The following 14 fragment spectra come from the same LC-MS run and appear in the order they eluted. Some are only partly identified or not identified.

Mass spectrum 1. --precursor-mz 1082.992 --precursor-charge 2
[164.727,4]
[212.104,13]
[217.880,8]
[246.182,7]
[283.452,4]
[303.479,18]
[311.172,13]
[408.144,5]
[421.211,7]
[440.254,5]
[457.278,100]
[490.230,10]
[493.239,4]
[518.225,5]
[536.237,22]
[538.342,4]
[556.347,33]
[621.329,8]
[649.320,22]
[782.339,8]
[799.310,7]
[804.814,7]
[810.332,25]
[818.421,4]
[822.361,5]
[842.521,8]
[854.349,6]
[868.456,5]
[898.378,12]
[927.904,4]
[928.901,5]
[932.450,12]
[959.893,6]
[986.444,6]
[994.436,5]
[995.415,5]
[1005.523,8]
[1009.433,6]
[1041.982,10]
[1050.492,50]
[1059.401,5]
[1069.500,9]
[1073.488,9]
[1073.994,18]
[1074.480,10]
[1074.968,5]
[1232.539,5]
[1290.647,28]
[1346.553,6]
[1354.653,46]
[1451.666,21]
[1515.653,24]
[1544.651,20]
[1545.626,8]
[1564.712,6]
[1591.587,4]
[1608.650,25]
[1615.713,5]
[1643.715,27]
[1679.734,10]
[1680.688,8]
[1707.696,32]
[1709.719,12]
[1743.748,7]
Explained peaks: 246.182 is y2; 457.278 is y4; 556.347 is y5; 818.421 is y7; 932.450 is y8; 1069.500 is y9; 1354.653 is y12; 1515.653 is y13; 1743.748 is y15; 421.211 is b3; 536.237 is b4; 649.320 is b5; 810.332 is b6; 994.436 is b8; 1232.539 is b10; 1346.553 is b11; 1608.650 is b13; 804.814 is b13^2; 1707.696 is b14; 854.349 is b14^2; 959.893 is b16^2; 1009.433 is b17^2; 440.254 is y4-NH3; 868.456 is y8-CH4SO; 1290.647 is y12-CH4SO; 1451.666 is y13-CH4SO; 927.904 is y16-H2O^2; 518.225 is b4-H2O; 1591.587 is b13-NH3; 621.329 is a5; 782.339 is a6; 1050.492 is parent-CH4SO^2; 1073.488 is parent-H2O^2; 1073.994 is parent-NH3^2; 212.104 is int PN; 311.172 is int VPN; 408.144 is int YED
Potential peptides:
1. KYEDIC[+58.0055]PSTHNM[+15.9949]DVPNVK via the M+1 peak	probable, 90%

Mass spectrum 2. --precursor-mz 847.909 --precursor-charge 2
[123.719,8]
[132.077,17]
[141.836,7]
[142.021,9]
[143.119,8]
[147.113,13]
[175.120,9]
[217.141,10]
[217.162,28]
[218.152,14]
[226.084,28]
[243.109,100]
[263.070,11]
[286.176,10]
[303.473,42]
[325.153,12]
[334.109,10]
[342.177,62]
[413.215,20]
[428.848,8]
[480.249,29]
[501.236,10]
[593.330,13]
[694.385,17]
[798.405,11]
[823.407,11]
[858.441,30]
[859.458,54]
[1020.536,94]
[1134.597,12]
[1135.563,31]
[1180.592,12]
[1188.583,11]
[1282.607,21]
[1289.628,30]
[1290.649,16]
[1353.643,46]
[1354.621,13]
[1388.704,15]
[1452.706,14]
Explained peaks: 147.113 is y1; 218.152 is y2; 480.249 is y4; 593.330 is y5; 694.385 is y6; 1020.536 is y9; 1135.563 is y10; 1282.607 is y11; 1353.643 is y12; 1452.706 is y13; 243.109 is b2; 342.177 is b3; 413.215 is b4; 1388.704 is y13-CH4SO; 226.084 is b2-NH3; 325.153 is b3-NH3; 263.070 is int M(+15.99)N(+0.98); 334.109 is int AM(+15.99)N(+0.98)
Potential peptides:
1. NQVAM(+15.99)N(+0.98)PTQTIFDAK	confident, 98%

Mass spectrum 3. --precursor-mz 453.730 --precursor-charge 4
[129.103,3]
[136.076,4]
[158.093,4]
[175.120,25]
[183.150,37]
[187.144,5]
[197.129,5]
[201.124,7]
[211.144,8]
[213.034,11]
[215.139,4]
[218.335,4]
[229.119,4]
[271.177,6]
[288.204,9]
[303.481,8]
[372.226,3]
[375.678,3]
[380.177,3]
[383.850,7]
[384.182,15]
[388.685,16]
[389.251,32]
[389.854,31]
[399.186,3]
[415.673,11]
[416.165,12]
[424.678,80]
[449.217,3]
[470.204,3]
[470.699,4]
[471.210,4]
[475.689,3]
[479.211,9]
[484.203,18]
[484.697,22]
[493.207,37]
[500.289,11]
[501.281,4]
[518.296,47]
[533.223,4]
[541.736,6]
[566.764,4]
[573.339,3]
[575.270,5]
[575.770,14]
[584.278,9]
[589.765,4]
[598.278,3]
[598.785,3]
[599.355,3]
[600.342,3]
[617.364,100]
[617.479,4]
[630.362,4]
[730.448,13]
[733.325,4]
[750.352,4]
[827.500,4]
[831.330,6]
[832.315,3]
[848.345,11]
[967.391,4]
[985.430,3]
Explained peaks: 175.120 is y1; 288.204 is y2; 389.251 is y3; 518.296 is y4; 617.364 is y5; 730.448 is y6; 827.500 is y7; 848.345 is b7; 493.207 is b8^2; 541.736 is b9^2; 598.278 is b10^2; 158.093 is y1-NH3; 271.177 is y2-NH3; 372.226 is y3-NH3; 500.289 is y4-H2O; 599.355 is y5-H2O; 600.342 is y5-NH3; 598.785 is y10-H2O^2; 831.330 is b7-NH3; 967.391 is b8-H2O; 484.203 is b8-H2O^2; 484.697 is b8-NH3^2; 533.223 is b9-NH3^2; 589.765 is b10-NH3^2; 183.150 is int PI-CO; 187.144 is int TL-CO; 197.129 is int TL-H2O; 201.124 is int VE-CO; 211.144 is int PI; 215.139 is int TL; 229.119 is int VE
Potential peptides:
1. QLEINPDHPIVETLR + a calcium ion in place of two protons (+37.947 Da) (site open)	probable, 90%

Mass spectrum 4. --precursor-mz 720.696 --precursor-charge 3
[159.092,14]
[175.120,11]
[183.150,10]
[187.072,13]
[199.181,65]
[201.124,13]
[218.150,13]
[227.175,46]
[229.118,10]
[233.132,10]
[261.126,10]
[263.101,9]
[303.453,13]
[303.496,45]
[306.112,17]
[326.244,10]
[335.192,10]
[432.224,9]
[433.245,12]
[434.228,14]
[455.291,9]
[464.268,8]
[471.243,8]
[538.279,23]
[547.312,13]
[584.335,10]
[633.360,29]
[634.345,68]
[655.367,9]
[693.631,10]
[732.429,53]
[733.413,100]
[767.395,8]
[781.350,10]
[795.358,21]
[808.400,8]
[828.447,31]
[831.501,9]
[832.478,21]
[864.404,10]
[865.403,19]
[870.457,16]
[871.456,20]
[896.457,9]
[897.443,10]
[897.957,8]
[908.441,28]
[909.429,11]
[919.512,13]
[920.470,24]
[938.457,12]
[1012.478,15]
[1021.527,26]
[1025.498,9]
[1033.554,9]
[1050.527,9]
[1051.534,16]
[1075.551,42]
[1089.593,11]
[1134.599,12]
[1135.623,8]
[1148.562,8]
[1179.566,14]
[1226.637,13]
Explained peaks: 218.150 is y2; 434.228 is y4; 547.312 is y5; 634.345 is y6; 733.413 is y7; 832.478 is y8; 919.512 is y9; 1033.554 is y10; 1148.562 is y11; 227.175 is b2; 326.244 is b3; 455.291 is b4; 584.335 is b5; 655.367 is b6; 1012.478 is b9; 201.124 is y2-NH3; 199.181 is a2; 471.243 is int IVEE
Potential peptides:
1. LIVEEAQNDDNSVVSLSQ(+0.98)AK	probable, 95%

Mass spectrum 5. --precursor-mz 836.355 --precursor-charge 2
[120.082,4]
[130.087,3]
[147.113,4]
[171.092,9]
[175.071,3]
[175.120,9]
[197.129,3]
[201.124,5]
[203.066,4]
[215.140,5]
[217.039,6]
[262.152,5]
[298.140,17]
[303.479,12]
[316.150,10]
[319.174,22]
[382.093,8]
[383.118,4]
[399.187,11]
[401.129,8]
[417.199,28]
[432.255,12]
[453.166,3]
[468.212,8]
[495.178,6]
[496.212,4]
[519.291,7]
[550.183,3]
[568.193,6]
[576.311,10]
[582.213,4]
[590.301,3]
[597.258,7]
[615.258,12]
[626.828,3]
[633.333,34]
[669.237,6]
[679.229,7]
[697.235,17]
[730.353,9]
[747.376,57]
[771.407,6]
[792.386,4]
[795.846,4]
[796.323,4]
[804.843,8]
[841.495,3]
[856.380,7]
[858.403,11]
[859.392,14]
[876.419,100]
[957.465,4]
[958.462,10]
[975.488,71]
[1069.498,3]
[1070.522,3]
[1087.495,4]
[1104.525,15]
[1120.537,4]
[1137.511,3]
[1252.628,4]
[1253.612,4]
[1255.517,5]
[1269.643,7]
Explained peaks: 175.120 is y1; 262.152 is y2; 319.174 is y3; 432.255 is y4; 519.291 is y5; 576.311 is y6; 633.333 is y7; 747.376 is y8; 876.419 is y9; 975.488 is y10; 1104.525 is y11; 1255.517 is y12; 203.066 is b2; 316.150 is b3; 417.199 is b4; 568.193 is b5; 697.235 is b6; 730.353 is y8-NH3; 858.403 is y9-H2O; 859.392 is y9-NH3; 958.462 is y10-NH3; 1087.495 is y11-NH3; 298.140 is b3-H2O; 399.187 is b4-H2O; 550.183 is b5-H2O; 679.229 is b6-H2O; 175.071 is a2; 669.237 is a6; 197.129 is int LT-H2O; 201.124 is int SL; 215.140 is int LT; 382.093 is int TC[+47.9847]E; 453.166 is int SLTC[+47.9847]; 495.178 is int LTC[+47.9847]E
Potential peptides:
1. DSLTC[+47.9847]EVENGGSLGSR	possible, 40%

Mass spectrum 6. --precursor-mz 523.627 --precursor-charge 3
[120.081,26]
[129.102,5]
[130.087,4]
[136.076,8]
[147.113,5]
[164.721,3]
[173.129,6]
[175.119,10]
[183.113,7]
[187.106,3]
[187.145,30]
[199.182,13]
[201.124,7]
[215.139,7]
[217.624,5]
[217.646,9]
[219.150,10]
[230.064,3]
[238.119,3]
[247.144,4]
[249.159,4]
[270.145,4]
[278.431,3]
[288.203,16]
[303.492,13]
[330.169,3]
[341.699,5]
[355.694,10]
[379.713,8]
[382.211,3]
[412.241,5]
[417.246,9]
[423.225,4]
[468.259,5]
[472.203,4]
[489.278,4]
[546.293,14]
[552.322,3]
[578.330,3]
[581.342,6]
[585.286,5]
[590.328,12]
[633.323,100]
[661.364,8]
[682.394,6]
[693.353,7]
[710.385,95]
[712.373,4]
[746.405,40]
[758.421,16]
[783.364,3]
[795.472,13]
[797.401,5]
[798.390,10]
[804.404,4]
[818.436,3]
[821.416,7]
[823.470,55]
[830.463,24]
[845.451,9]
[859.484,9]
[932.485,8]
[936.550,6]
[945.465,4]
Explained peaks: 175.119 is y1; 288.203 is y2; 417.246 is y3; 546.293 is y4; 633.323 is y5; 746.405 is y6; 859.484 is y7; 468.259 is b4; 581.342 is b5; 710.385 is b6; 355.694 is b6^2; 823.470 is b7; 412.241 is b7^2; 936.550 is b8; 693.353 is b6-NH3; 682.394 is a6; 795.472 is a7; 173.129 is int IS-CO; 183.113 is int IS-H2O; 201.124 is int IS; 330.169 is int ISE
Potential peptides:
1. PVRDLEIISEELR	confident, 99%

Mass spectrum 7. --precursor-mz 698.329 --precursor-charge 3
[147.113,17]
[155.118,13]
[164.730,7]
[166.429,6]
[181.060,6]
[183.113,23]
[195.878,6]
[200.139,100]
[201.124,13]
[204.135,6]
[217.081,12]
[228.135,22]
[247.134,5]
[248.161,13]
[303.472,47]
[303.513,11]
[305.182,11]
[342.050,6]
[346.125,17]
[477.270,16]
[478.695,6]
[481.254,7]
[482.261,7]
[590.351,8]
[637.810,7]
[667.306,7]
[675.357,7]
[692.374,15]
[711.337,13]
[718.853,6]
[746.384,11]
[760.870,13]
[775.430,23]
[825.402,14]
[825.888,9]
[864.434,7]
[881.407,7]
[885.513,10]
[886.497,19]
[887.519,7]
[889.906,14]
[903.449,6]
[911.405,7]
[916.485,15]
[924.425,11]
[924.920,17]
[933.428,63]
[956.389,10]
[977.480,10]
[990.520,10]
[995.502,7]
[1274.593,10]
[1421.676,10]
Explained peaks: 147.113 is y1; 248.161 is y2; 477.270 is y4; 590.351 is y5; 775.430 is y7; 990.520 is y9; 1274.593 is y11; 637.810 is y11^2; 1421.676 is y12; 711.337 is y12^2; 760.870 is y13^2; 825.402 is y14^2; 889.906 is y15^2; 933.428 is y16^2; 228.135 is b2; 956.389 is b8; 881.407 is y15-NH3^2; 924.425 is y16-H2O^2; 924.920 is y16-NH3^2; 200.139 is a2; 183.113 is int LS-H2O; 201.124 is int LS; 217.081 is int SE; 346.125 is int SEE
Potential peptides:
1. NLSEEVFDFSQGQITQTK and a sodium ion in place of a proton (+21.982 Da), position not fixed by the fragments	probable, 90%

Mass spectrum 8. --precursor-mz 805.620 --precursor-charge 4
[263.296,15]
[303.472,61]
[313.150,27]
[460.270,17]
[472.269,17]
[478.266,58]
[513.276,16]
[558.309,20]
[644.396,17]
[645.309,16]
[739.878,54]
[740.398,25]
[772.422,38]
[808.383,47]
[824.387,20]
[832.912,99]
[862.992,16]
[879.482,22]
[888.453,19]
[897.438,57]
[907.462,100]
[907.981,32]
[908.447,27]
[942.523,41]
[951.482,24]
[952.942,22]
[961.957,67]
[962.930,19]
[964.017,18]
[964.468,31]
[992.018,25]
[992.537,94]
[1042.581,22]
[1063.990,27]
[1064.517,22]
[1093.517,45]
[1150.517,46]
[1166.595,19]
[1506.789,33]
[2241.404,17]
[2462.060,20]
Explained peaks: 460.270 is y4; 644.396 is y6; 888.453 is y8; 558.309 is y10^2; 739.878 is y13^2; 832.912 is y15^2; 897.438 is y16^2; 961.957 is y17^2; 1063.990 is y19^2; 645.309 is b5; 808.383 is b6; 907.462 is b7; 964.468 is b8; 1093.517 is b9; 1150.517 is b10; 824.387 is y15-NH3^2; 952.942 is y17-H2O^2
Potential peptides:
1. AFVHW(+3.99)YVGEGM(+15.99)EEGEFSEAREDLAALEK	probable, 85%

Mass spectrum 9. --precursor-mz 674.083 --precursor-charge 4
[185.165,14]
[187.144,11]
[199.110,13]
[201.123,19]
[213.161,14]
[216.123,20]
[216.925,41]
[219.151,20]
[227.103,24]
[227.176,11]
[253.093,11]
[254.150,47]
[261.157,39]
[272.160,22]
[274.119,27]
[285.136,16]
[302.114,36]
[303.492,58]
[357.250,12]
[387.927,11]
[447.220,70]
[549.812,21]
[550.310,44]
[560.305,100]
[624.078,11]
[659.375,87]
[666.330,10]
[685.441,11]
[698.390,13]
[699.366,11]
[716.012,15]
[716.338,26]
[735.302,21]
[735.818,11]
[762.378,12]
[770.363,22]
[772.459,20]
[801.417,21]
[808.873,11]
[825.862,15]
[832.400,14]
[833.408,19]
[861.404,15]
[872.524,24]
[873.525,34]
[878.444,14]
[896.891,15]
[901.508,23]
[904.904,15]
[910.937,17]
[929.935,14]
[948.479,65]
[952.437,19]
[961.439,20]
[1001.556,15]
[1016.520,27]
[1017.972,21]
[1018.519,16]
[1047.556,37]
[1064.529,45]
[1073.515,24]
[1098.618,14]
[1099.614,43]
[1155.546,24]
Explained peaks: 261.157 is y3; 447.220 is y5; 560.305 is y6; 659.375 is y7; 772.459 is y8; 901.508 is y9; 1016.520 is y10; 716.012 is y20^3; 770.363 is y21^3; 201.123 is b2; 272.160 is b3; 1073.515 is b10; 961.439 is b17^2; 1017.972 is b18^2; 254.150 is b3-H2O; 952.437 is b17-H2O^2
Potential peptides:
1. LSAIYGGTYM(+15.99)LDKPIDEIVLGEGGK and a calcium ion in place of two protons (+37.947 Da), position not fixed by the fragments	likely, 80%
2. LSAIYGGTYMLDKP(+15.99)IDEIVLGEGGK plus a calcium ion in place of two protons (+37.947 Da), site not determined	unlikely, 10%

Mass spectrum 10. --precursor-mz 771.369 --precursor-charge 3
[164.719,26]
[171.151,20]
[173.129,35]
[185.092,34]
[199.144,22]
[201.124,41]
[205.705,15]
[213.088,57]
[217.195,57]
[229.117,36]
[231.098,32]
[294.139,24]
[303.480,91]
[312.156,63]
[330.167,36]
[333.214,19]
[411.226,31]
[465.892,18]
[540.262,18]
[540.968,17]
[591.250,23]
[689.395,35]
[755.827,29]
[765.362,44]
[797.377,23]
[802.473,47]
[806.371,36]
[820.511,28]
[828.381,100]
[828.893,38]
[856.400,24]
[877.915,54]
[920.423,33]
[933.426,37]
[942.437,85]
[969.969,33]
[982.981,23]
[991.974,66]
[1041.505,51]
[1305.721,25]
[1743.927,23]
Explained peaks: 333.214 is y3; 689.395 is y7; 802.473 is y8; 828.381 is y15^2; 877.915 is y16^2; 942.437 is y17^2; 991.974 is y18^2; 1041.505 is y19^2; 231.098 is b2; 330.167 is b3; 933.426 is y17-H2O^2; 982.981 is y18-H2O^2; 213.088 is b2-H2O; 312.156 is b3-H2O; 411.226 is b4-H2O; 540.262 is b5-H2O; 765.362 is parent-H2O^3; 171.151 is int VV-CO; 173.129 is int TV-CO; 199.144 is int VV; 201.124 is int TV; 229.117 is int VE
Potential peptides:
1. ETVVEVPNTTWTDIGGLESVK and a calcium ion in place of two protons (+37.947 Da), position not fixed by the fragments	possible, 40%

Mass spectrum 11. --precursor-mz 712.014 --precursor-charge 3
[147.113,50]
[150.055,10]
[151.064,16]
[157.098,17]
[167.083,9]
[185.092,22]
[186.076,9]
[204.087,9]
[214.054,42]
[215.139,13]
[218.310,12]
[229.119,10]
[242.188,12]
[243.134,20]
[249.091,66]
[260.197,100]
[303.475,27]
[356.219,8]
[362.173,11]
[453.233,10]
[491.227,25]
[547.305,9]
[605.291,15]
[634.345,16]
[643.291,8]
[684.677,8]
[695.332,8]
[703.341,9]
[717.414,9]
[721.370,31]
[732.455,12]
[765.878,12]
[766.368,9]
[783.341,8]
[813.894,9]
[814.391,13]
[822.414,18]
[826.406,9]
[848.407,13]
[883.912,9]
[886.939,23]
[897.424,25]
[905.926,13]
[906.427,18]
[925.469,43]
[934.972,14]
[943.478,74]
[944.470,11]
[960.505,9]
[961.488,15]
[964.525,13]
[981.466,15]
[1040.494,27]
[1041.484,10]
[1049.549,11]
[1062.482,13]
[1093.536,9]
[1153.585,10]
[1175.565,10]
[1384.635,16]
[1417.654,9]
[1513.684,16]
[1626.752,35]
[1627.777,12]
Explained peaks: 147.113 is y1; 260.197 is y2; 547.305 is y5; 634.345 is y6; 721.370 is y7; 925.469 is y9; 1062.482 is y10; 1175.565 is y11; 1417.654 is y13; 765.878 is y14^2; 822.414 is y15^2; 886.939 is y16^2; 943.478 is y17^2; 249.091 is b2; 362.173 is b3; 491.227 is b4; 242.188 is y2-H2O; 813.894 is y15-NH3^2; 934.972 is y17-NH3^2; 185.092 is b2-CH4SO; 814.391 is b7-NH3; 215.139 is int LE-CO; 229.119 is int DI; 243.134 is int LE; 356.219 is int LEL
Potential peptides:
1. TM(+15.99)LELLNQLDGFSSTADIK plus a sodium ion in place of a proton (+21.982 Da), site not determined	probable, 90%

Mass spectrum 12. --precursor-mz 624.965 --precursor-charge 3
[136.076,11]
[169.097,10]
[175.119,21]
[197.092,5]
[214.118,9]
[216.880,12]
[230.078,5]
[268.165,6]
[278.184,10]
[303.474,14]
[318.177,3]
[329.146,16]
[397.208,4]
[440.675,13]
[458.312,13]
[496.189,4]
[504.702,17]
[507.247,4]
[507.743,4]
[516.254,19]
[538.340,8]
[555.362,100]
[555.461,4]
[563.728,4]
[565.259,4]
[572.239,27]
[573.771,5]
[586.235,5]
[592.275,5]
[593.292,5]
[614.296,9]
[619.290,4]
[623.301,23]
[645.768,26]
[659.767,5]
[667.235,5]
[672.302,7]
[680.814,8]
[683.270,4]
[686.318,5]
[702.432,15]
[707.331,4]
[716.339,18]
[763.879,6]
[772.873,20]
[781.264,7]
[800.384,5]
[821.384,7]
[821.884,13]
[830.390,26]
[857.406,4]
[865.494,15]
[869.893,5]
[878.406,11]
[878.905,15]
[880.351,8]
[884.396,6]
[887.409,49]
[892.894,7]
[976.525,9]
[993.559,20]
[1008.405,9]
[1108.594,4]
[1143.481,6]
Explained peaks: 175.119 is y1; 458.312 is y4; 555.362 is y5; 278.184 is y5^2; 702.432 is y6; 865.494 is y7; 993.559 is y8; 1108.594 is y9; 680.814 is y11^2; 716.339 is y12^2; 772.873 is y13^2; 830.390 is y14^2; 887.409 is y15^2; 214.118 is b2; 329.146 is b3; 880.351 is b8; 1008.405 is b9; 538.340 is y5-NH3; 976.525 is y8-NH3; 672.302 is y11-NH3^2; 707.331 is y12-H2O^2; 763.879 is y13-H2O^2; 821.384 is y14-H2O^2; 821.884 is y14-NH3^2; 878.406 is y15-H2O^2; 878.905 is y15-NH3^2; 197.092 is b2-NH3; 619.290 is parent-NH3^3; 230.078 is int ND; 268.165 is int PGL; 136.076 is imm. Y
Potential peptides:
1. VNDIADVDQYFPGLLR with a calcium ion in place of two protons (+37.947 Da) (unlocalised)	probable, 90%

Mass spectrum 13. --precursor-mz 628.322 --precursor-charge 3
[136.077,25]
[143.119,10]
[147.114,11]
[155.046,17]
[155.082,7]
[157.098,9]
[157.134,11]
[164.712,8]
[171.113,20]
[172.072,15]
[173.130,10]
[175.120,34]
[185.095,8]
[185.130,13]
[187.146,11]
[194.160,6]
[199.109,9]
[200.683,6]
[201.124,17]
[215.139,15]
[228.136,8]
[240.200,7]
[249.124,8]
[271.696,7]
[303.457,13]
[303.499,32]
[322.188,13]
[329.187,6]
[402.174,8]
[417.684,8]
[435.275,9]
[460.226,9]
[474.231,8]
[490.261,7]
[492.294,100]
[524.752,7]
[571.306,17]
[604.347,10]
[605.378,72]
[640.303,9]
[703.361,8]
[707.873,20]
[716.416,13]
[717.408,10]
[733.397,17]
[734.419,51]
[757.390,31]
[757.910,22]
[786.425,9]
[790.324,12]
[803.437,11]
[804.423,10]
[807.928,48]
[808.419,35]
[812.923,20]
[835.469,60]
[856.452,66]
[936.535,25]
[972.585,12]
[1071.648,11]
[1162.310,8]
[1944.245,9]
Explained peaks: 175.120 is y1; 322.188 is y2; 435.275 is y3; 492.294 is y4; 605.378 is y5; 734.419 is y6; 835.469 is y7; 707.873 is y12^2; 757.390 is y13^2; 807.928 is y14^2; 856.452 is y15^2; 571.306 is y15^3; 172.072 is b2; 716.416 is y6-H2O; 155.046 is b2-NH3; 143.119 is int LG-CO; 171.113 is int LG; 173.130 is int TV-CO; 187.146 is int LT-CO; 199.109 is int PT; 201.124 is int TV; 215.139 is int LT
Potential peptides:
1. GNPTVEVDLTTELGLFR with a sodium ion in place of a proton (+21.982 Da); the site is not settled	probable, 90%

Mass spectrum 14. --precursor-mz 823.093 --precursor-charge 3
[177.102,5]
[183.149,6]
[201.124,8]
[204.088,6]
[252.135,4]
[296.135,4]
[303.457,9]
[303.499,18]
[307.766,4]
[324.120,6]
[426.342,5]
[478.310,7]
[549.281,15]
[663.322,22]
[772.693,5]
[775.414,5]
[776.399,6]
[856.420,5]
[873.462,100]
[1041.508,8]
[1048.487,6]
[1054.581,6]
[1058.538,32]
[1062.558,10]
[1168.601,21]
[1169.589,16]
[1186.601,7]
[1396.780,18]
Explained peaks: 549.281 is y4; 663.322 is y5; 776.399 is y6; 873.462 is y7; 1058.538 is y9; 1186.601 is y10; 252.135 is b3; 478.310 is b5; 1168.601 is b11; 1041.508 is y9-NH3
Potential peptides:
1. GPPILAEDFLDIQGQPINPW(+3.99)SR	unlikely, 35%

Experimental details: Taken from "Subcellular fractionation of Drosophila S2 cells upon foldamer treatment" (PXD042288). The analysed material came from Drosophila melanogaster. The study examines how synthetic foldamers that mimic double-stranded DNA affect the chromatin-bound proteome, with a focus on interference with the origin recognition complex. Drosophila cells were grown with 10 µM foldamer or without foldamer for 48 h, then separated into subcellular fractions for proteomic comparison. Sample details: material: cultured cells; medium: Schneider's Drosophila medium; time: 48 h. Protease for the digest: trypsin. Fragmentation: HCD; instrument: Q Exactive HF.